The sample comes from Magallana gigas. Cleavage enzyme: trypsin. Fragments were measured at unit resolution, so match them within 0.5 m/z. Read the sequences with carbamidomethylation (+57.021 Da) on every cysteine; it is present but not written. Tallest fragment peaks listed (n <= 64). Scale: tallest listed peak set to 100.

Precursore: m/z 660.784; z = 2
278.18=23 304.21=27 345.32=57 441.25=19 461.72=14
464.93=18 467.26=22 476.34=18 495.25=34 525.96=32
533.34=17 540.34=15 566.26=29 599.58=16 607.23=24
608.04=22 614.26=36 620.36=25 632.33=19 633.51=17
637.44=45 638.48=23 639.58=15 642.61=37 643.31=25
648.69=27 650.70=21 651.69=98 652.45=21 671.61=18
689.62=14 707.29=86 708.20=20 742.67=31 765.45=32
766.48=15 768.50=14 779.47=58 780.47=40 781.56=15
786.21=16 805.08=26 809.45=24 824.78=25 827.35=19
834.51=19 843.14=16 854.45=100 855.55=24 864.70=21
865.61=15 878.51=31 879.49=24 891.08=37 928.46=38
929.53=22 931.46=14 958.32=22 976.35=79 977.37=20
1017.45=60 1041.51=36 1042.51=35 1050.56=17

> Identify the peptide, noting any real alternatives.
- DGMYFSSGMPTK: 0.99

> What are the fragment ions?
m/z 304.21: b3
m/z 345.32: y3
m/z 467.26: b4
m/z 476.34: y4
m/z 533.34: y5
m/z 614.26: b5
m/z 620.36: y6
m/z 651.69: precursor-H2O++
m/z 707.29: y7
m/z 708.20: y7 isotope
m/z 827.35: b8-H2O
m/z 854.45: y8
m/z 855.55: y8 isotope
m/z 958.32: b9-H2O
m/z 976.35: b9
m/z 977.37: b9 isotope
m/z 1017.45: y9

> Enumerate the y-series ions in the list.
y3, y4, y5, y6, y7, y8 and y9.

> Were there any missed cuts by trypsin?
None.

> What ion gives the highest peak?
The m/z 854.45 peak is y8, meaning the last 8 residues (FSSGMPTK), charge 1+.